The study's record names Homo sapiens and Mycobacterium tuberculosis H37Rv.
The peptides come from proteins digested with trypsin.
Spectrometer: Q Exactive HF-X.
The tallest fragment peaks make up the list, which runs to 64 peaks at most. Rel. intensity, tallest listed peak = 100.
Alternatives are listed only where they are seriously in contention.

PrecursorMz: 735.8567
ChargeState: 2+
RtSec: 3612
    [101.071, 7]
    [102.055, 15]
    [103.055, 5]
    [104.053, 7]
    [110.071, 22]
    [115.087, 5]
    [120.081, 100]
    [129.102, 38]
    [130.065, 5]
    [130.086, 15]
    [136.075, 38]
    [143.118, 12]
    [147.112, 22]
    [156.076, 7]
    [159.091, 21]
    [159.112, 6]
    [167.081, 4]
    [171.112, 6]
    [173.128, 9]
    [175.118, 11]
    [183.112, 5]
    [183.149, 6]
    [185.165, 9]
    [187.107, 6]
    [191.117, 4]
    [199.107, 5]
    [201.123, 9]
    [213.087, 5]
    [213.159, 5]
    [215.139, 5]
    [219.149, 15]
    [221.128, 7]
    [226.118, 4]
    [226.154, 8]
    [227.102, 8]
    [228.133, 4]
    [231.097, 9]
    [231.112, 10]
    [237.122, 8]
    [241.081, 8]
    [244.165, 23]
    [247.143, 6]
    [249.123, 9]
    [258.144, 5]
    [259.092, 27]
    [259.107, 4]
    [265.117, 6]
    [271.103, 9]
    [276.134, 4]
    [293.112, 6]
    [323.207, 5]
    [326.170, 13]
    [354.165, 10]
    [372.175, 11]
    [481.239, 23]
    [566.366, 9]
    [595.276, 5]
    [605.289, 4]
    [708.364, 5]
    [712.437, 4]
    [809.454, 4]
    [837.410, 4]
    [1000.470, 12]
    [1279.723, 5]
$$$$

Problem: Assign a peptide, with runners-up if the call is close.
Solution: EELVYELNPLDH
Match confidence: 0.99

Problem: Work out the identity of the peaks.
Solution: 102.055: a(1); 110.071: Imm-H; 136.075: Imm-Y; 156.076: y(1); 231.097: a(2); 241.081: b(2)-H2O; 259.092: b(2); 271.103: y(2); 326.170: int. PLD; 354.165: b(3)-H2O; 372.175: b(3); 481.239: y(4); 595.276: y(5); 708.364: y(6); 837.410: y(7); 1000.470: y(8)

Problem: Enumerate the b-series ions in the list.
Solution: b2 and b3.